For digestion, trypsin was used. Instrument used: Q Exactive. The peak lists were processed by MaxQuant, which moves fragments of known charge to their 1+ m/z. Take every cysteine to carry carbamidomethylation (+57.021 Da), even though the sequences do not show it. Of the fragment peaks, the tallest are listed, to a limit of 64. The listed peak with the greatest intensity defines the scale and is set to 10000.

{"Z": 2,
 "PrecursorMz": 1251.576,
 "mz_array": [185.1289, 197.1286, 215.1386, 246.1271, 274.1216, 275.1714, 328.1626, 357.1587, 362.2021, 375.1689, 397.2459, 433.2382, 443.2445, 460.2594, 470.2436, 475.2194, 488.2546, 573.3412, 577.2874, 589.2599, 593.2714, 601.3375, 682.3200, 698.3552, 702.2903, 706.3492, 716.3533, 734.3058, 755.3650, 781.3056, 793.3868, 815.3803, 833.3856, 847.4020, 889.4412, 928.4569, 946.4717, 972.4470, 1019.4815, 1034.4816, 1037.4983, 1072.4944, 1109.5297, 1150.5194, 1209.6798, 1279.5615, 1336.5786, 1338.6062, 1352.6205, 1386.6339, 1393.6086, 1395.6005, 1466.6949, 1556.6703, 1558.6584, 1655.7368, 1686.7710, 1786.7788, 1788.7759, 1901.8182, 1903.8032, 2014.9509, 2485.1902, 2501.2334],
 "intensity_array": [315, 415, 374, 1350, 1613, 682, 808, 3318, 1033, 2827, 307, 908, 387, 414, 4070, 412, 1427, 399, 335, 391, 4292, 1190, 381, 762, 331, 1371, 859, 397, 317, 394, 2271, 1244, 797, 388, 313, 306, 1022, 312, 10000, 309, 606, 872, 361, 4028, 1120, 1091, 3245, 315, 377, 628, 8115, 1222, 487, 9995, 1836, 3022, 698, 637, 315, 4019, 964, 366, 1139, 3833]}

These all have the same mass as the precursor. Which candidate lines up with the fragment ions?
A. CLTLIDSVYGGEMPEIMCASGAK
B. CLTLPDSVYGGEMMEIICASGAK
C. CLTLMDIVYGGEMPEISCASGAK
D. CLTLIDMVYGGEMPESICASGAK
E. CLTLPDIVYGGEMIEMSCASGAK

CLTLIDMVYGGEMPESICASGAK, choice D. Count of matched b and y ions: 11 for A, 8 for B, 19 for C, 23 for D and 7 for E.

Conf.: secure, 99%
Fragment assignments: 275.17: y3, 362.20: y4, 433.24: y5, 593.27: y6, 706.35: y7, 793.39: y8, 1019.48: y10, 1150.52: y11, 1279.56: y12, 1336.58: y13, 1393.61: y14, 1556.67: y15, 1655.74: y16, 1786.78: y17, 1901.82: y18, 274.12: b2, 375.17: b3, 488.25: b4, 601.34: b5, 847.40: b7, 946.47: b8, 1109.53: b9, 1352.62: b12, 357.16: b3-H2O, 470.24: b4-H2O, 698.36: b6-H2O, 928.46: b8-H2O, 246.13: a2, 460.26: a4, 573.34: a5, 197.13: internal LT-H2O, 215.14: internal LT